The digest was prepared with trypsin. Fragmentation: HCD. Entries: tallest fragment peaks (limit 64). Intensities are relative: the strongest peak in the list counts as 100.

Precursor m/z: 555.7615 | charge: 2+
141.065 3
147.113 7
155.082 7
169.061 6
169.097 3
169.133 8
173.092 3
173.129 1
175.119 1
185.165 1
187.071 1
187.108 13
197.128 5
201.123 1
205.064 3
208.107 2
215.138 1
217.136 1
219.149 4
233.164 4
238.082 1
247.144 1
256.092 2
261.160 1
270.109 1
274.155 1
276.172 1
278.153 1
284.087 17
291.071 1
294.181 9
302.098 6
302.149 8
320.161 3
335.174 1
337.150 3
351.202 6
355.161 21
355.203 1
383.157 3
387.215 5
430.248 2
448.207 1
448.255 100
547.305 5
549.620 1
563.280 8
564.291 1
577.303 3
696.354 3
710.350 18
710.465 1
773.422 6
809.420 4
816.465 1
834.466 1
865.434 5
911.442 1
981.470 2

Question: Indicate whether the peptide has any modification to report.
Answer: The answer is no.

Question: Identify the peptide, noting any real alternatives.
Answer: EGDVFDPGFK (99%)

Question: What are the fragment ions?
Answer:
- y1, 147.113
- PG internal, 155.082
- b2-H2O, 169.061
- b2, 187.071
- VF-CO internal, 219.149
- VF internal, 247.144
- DPG internal, 270.109
- y2-H2O, 276.172
- b3-H2O, 284.087
- y2, 294.181
- b3, 302.098
- PGF internal, 302.149
- y3, 351.202
- b4-H2O, 383.157
- y4-H2O, 430.248
- y4, 448.255
- y5, 563.280
- y6, 710.350
- y7, 809.420
- y9, 981.470
Looks chimeric with: QPLPVLEGMK, charge 2, m/z 556.31; its peaks: y2 278.153, y3 335.174, y5 577.303, y7 773.422, b8 834.466